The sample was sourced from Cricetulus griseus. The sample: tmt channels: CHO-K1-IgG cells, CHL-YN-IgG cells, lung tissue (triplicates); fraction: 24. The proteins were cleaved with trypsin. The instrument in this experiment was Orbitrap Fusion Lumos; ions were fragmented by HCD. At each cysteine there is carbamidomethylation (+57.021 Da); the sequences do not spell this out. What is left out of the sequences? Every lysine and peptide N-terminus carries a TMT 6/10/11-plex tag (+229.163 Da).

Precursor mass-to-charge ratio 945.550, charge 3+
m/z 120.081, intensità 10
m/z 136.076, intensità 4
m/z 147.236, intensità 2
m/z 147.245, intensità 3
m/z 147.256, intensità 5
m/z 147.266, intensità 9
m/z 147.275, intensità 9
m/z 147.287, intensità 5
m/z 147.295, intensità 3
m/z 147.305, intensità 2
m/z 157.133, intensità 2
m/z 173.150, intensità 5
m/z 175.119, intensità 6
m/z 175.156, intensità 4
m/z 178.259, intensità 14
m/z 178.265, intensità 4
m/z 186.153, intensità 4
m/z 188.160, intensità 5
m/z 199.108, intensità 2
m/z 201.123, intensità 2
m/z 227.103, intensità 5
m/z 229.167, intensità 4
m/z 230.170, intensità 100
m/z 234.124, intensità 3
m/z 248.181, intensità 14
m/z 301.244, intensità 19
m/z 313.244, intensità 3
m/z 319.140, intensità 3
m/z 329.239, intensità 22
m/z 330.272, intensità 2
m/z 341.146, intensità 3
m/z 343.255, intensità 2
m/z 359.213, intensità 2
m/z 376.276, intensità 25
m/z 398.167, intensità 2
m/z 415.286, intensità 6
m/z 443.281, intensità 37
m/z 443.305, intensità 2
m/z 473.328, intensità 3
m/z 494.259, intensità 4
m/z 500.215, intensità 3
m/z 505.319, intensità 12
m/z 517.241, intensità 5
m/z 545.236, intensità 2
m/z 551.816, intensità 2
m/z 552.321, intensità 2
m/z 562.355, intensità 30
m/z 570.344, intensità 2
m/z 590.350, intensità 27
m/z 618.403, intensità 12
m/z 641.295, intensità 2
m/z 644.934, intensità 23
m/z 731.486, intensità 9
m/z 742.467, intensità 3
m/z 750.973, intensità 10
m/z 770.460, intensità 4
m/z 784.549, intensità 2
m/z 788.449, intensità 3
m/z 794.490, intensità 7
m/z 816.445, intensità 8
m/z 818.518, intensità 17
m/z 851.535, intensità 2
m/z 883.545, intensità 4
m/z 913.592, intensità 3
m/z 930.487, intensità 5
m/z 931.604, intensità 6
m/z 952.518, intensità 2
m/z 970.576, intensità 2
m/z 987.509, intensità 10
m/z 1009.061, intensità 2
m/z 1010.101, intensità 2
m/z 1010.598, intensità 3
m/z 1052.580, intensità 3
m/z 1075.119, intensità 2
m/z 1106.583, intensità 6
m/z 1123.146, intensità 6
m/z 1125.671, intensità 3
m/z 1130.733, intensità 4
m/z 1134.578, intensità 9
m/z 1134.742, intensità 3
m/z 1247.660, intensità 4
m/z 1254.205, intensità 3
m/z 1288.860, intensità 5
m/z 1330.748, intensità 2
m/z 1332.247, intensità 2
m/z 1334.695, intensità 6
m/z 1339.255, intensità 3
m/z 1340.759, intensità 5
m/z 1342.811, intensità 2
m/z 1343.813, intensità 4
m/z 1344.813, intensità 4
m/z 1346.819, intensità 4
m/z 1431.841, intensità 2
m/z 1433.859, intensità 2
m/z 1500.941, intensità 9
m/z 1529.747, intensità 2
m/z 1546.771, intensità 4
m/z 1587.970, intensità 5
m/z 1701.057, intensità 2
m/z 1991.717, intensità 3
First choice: VNFPENGFLSPDKLSLLEK - 99%
Molecular formula: C123[13C]12H215N26[15N]3O36 | Theoretical neutral mass: 2833.6198 Da | Explained intensity: 72% | Precursor neutral mass: 2833.628 Da | Stretches of unproven order: P4-E5, P11-D12
Peak labels: whole tag = 230.170; b2 = 443.281; a3 = 562.355; b3 = 590.350; y1 = 376.276; y7++ = 644.934; b1 = 329.239; a1 = 301.244; y5 = 818.518; y3 = 618.403; y2 = 505.319; b7 = 987.509; F immonium = 120.081; y9++ = 750.973; y9 = 1500.941; b8 = 1134.578; y4 = 731.486; b5 = 816.445; y10++ = 794.490; y16++ = 1123.146; y6 = 931.604; a8 = 1106.583; b10 = 1334.695; a2 = 415.286; y7 = 1288.860; y10 = 1587.970; b6 = 930.487; int. PE = 227.103; b12 = 1546.771; int. PDKLSL = 883.545; b9 = 1247.660; int. PDKLS = 770.460; y14++ isotope = 1010.598; int. PEN = 341.146; y6-H2O = 913.592; a5 = 788.449; y9-NH3++ = 742.467; b15++ = 1052.580; int. NGF = 319.140; int. PENG = 398.167; int. PE-CO = 199.108; b14++ = 1009.061; int. PENGF = 545.236; b12-NH3 = 1529.747; y14++ = 1010.101; b13++ = 952.518; y11 = 1701.057; int. LS = 201.123; int. PDK = 570.344